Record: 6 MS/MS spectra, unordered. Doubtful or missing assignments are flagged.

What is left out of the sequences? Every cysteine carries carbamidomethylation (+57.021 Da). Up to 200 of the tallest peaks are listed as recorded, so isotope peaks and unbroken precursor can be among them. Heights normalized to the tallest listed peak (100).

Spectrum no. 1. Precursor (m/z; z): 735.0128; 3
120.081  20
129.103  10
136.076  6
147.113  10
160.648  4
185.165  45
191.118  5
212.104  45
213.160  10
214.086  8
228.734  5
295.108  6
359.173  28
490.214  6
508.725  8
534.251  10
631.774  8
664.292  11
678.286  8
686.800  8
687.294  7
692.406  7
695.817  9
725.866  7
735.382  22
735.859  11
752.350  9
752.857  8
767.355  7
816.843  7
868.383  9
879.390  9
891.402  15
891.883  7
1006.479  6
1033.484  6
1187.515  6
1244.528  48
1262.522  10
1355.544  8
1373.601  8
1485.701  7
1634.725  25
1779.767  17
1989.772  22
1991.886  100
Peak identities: 147.113 y1, 767.355 y8, 868.383 y9, 1187.515 y12, 1244.528 y13, 686.800 y14^2, 1485.701 y15, 816.843 y16^2, 1779.767 y17, 664.292 y19^3, 213.160 b2, 129.103 y1-18, 1355.544 y14-17, 678.286 y14-17^2, 185.165 a2, 359.173 int(PNF), 120.081 immonium F
First choice: VIPNFM[Oxidation]LQGGDFTN[Ammonia-loss]HNGTGGK [35%]; or VIPNFM[Oxidation]LQGGDFTNHN[Ammonia-loss]GTGGK [35%]
The site of the modification is ambiguous.

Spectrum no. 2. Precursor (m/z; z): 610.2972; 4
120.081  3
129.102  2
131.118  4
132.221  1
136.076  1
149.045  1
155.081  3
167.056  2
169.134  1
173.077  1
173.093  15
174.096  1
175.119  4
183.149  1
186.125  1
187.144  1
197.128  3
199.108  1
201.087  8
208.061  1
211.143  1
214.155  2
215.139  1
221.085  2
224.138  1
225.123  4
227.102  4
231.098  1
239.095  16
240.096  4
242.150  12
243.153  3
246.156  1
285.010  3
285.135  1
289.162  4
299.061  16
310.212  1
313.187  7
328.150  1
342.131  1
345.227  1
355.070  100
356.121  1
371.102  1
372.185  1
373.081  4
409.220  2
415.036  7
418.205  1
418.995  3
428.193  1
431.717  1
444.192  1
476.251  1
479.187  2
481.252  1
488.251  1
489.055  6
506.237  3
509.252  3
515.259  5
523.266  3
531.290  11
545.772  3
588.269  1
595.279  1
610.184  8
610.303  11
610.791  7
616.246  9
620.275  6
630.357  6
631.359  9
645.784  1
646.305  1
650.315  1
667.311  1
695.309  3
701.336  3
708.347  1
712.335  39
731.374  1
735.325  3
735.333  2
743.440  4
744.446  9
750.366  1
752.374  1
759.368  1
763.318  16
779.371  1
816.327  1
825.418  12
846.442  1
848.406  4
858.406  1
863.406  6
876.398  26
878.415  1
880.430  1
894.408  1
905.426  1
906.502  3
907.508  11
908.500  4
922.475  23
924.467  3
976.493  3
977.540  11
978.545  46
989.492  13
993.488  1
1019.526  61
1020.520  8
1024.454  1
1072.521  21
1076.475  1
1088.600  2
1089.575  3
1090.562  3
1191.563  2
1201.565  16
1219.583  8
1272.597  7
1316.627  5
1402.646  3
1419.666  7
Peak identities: 175.119 y1, 289.162 y2, 418.205 y3, 515.259 y4, 712.335 y6, 825.418 y7, 922.475 y8, 1019.526 y9, 201.087 b2, 816.327 b7, 1076.475 b9, 1419.666 b12, 506.237 b13^3, 695.309 y6-17, 1272.597 b11-18, 173.093 a2, 610.303 precursor^4, 1219.583 precursor^2, 328.150 int(TEP), 342.131 int(PED), 479.187 int(PEDH), 616.246 int(PEDHH), 763.318 int(PEDHHF), 120.081 immonium F, 174.096 a2 isotope
First choice: AEPEDHHFLLTEPPLNT[Dehydrated]PENR [40%]

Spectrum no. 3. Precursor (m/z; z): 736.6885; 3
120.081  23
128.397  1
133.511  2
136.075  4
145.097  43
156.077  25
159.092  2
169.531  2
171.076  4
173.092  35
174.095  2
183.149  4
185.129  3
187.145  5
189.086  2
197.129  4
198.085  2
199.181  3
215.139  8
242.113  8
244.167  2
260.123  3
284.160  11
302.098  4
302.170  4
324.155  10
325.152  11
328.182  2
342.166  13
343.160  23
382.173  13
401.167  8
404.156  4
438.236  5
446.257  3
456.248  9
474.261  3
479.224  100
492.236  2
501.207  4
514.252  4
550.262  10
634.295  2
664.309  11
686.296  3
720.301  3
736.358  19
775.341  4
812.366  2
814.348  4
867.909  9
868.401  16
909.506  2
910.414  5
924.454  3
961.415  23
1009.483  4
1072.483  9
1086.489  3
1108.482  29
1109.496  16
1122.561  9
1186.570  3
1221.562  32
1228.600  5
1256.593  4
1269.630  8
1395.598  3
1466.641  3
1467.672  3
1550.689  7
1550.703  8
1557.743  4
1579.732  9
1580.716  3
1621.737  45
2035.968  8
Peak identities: 156.077 y1, 382.173 y3, 479.224 y4, 550.262 y5, 664.309 y6, 1086.489 y9, 1550.689 y13, 1621.737 y14, 867.909 y15^2, 924.454 y16^2, 2035.968 y18, 173.092 b2, 260.123 b3, 474.261 b5, 910.414 b9, 1009.483 b10, 1122.561 b11, 1269.630 b12, 775.341 y7-17, 242.113 b3-18, 343.160 b4-18, 456.248 b5-18, 145.097 a2, 171.076 int(ST-18), 185.129 int(IA), 187.145 int(TI-28), 189.086 int(ST), 197.129 int(TI-18), 215.139 int(TI), 284.160 int(STI-18), 302.170 int(STI), 324.155 int(PPE), 120.081 immonium F, 174.095 b2 isotope
First choice: TASTIIADDVIFFQNAPPEH plus a sodium ion in place of a proton (+21.982 Da), site not determined [90%]

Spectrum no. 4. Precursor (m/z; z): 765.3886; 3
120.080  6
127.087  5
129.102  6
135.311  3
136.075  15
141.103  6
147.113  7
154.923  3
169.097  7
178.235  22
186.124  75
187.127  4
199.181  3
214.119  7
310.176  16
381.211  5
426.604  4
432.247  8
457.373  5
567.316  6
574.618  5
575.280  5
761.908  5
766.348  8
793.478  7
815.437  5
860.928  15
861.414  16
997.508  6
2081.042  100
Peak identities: 147.113 y1, 310.176 y2, 381.211 y3, 567.316 y5, 793.478 y7, 761.908 y13^2, 997.508 y17^2, 2081.042 y18, 214.119 b2, 129.102 y1-18, 186.124 a2, 136.075 immonium Y, 187.127 a2 isotope
First choice: NVSDNELTVEERN[Deamidated]LLSVAYK [80%]

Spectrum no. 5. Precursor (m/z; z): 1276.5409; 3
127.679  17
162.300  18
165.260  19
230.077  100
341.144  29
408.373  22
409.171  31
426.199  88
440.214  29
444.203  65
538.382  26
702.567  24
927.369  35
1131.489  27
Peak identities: 1131.489 y10, 230.077 b2, 444.203 b4, 426.199 b4-18, 341.144 int(PQD), 440.214 int(PQDV)
First choice: DNLTLWTSDM[Oxidation]QGDGESGETEQKEQPQDVEDQDVS selected as M+1 [45%]; or DNLTLW[Oxidation]TSDMQGDGESGETEQKEQPQDVEDQDVS selected as M+1 [15%]
The site of the modification is ambiguous.

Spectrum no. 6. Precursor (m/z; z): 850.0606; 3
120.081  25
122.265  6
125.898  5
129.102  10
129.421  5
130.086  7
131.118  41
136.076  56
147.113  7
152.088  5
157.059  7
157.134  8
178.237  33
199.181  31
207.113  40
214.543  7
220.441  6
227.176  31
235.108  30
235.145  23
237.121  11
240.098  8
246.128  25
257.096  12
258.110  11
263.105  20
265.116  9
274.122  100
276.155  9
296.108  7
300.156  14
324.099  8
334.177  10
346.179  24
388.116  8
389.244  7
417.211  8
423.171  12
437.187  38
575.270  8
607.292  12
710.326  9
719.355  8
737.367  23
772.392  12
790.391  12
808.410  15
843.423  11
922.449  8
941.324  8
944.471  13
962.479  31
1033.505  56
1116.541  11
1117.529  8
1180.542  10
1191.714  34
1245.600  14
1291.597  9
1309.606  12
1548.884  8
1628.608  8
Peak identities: 147.113 y1, 276.155 y2, 389.244 y3, 737.367 y7, 808.410 y8, 962.479 y10, 1033.505 y11, 1180.542 y12, 1309.606 y13, 274.122 b2, 437.187 b3, 607.292 b5, 129.102 y1-18, 130.086 y1-17, 719.355 y7-18, 790.391 y8-18, 944.471 y10-18, 1245.600 y13-64, 1291.597 y13-18, 710.326 y14-18^2, 246.128 a2, 235.108 int(DF-28), 240.098 int(EQ-18), 258.110 int(EQ), 263.105 int(DF), 296.108 int(CY-28), 300.156 int(ALD), 324.099 int(CY), 334.177 int(YVA), 423.171 int(CYV), 120.081 immonium F, 136.076 immonium Y
First choice: LCYVALDFEQEM[Oxidation]AT[Dehydrated]AASSSSLEK [70%]

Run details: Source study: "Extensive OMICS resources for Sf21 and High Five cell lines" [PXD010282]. The study covers Spodoptera frugiperda and Trichoplusia ni. Digest: trypsin. Fragment m/z values are singly charged equivalents where a charge could be assigned, and as recorded otherwise.